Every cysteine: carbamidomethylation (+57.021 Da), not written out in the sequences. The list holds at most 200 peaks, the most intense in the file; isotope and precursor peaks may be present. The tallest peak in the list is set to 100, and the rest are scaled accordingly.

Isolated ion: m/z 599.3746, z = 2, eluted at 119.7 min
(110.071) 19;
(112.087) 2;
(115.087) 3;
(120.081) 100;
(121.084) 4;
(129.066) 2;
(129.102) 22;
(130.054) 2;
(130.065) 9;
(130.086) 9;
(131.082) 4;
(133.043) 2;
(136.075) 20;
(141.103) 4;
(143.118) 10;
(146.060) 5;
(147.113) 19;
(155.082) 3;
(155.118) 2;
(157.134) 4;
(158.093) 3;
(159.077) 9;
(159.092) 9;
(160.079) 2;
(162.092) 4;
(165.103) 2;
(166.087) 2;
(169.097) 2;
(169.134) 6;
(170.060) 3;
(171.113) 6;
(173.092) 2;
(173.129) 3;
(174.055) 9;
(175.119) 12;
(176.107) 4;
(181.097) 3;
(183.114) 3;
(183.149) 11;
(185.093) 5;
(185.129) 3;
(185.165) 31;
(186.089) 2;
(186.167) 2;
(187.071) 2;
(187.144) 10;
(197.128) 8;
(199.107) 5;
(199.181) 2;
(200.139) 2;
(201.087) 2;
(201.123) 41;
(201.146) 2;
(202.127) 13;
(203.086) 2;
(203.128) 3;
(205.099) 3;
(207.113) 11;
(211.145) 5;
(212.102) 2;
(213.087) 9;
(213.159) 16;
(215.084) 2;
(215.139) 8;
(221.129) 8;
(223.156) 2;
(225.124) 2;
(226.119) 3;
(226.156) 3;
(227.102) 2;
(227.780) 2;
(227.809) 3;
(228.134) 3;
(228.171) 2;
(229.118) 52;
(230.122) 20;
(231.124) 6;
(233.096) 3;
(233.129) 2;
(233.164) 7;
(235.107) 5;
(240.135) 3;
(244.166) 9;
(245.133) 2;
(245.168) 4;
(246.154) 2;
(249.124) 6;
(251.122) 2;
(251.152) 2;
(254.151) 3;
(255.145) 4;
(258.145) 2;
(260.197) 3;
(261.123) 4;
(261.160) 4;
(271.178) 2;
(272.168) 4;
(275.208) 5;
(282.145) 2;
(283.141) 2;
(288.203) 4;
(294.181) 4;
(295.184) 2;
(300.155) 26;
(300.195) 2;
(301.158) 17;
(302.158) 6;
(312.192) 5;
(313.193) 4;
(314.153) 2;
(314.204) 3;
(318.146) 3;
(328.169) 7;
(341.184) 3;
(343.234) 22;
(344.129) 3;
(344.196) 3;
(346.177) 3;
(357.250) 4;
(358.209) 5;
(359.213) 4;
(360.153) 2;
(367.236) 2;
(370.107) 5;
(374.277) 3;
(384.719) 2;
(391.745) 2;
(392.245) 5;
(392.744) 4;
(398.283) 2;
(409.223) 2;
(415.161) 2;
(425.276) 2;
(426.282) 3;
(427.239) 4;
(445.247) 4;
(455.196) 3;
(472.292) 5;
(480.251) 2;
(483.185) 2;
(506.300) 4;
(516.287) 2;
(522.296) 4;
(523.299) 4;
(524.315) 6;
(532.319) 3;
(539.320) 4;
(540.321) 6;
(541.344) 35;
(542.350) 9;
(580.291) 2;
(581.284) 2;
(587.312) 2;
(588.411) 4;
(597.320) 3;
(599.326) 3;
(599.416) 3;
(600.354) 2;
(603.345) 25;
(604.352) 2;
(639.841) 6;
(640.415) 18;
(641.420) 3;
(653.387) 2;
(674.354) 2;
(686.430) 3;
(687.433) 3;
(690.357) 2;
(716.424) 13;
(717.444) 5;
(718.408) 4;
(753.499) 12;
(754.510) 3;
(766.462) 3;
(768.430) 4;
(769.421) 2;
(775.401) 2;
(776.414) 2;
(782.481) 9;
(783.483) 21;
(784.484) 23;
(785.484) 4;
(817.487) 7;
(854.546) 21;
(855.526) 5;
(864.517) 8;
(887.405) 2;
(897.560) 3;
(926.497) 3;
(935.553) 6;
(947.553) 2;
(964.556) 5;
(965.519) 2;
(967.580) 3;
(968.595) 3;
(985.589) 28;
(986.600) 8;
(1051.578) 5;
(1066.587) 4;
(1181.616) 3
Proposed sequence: LVMTLVPVGLR (almost certain)
Molecular formula: C55H100N14O13S
Share of listed intensity explained: 19%
Protein match: Sodium/myo-inositol cotransporter (Slc5a3, Q9JKZ2)
Protein positions: 354-364
Precursor neutral mass: 1196.735 Da
Residues the ladder does not order: L1-V2, P7-G9
Explained peaks:
imm(R-NH3)	112.087
y1-NH3	158.093
y1	175.119
a2	185.165
a2 isotope	186.167
b2	213.159
int PVG	254.151
y5(2+)	271.178
y2	288.203
int MTL-H2O	328.169
b3	344.196
int MTL	346.177
int PVGL	367.236
y4-H2O	426.282
b4-H2O	427.239
b4	445.247
y5-NH3	524.315
b5-H2O	540.321
y5	541.344
y5 isotope	542.350
y6	640.415
y6 isotope	641.420
y7	753.499
y8	854.546
y9-H2O	967.580
y9	985.589
y9 isotope	986.600
Likely also present: TGLFTPDMAFETIVKK [z=3] - y1 147.113, b2 159.077, y2 275.208, y3 374.277, y5 588.411, y7 864.517, y8 935.553, y10 1181.616

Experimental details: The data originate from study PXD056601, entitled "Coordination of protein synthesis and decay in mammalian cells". organism=Mus musculus. Digestion of the proteins employed trypsin. Data were collected with HCD fragmentation on Orbitrap Exploris 480.